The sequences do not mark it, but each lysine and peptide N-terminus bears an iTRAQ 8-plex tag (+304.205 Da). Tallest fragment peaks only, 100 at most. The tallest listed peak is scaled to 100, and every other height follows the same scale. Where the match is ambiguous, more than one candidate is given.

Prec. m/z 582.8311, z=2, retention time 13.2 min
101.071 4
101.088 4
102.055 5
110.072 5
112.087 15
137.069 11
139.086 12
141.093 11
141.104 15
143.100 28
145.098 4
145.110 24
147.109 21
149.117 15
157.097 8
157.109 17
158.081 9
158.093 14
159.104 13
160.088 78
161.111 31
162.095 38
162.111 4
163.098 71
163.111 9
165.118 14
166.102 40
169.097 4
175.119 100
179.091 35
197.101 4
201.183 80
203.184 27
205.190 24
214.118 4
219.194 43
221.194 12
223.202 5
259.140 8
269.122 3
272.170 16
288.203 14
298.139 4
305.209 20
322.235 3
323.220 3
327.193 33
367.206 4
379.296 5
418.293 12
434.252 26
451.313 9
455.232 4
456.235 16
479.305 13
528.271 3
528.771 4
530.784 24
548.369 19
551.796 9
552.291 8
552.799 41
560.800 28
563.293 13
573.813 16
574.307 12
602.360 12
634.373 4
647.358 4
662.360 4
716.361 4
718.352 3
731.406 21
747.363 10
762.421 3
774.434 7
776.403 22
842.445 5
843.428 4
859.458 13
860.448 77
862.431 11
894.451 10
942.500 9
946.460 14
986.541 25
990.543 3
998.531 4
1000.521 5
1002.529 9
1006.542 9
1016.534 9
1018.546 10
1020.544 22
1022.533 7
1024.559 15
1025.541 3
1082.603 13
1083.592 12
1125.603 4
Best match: EEVNITR
Estimated probability: 0.90
PTMs: only the fixed ones | Explained intensity: 19% | Backbone bonds with an ion: 5 of 6 | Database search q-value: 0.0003 | Stretches of unproven order: I5-T6
Assignments: 175.119 -> y1, 434.252 -> b1, 776.403 -> b4, 731.406 -> y6, 305.209 -> intact tag, 157.109 -> y1-H2O, 573.813 -> parent-H2O 2+, 112.087 -> imm(R-NH3), 158.093 -> y1-NH3, 563.293 -> b2, 602.360 -> y5, 574.307 -> parent-NH3 2+, 259.140 -> y2-NH3, 102.055 -> imm(E), 662.360 -> b3, 634.373 -> a3, 990.543 -> b6

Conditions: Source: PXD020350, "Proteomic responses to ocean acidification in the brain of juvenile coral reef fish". The sample originates from Acanthochromis polyacanthus. enzyme=trypsin. Instrument: Q Exactive HF.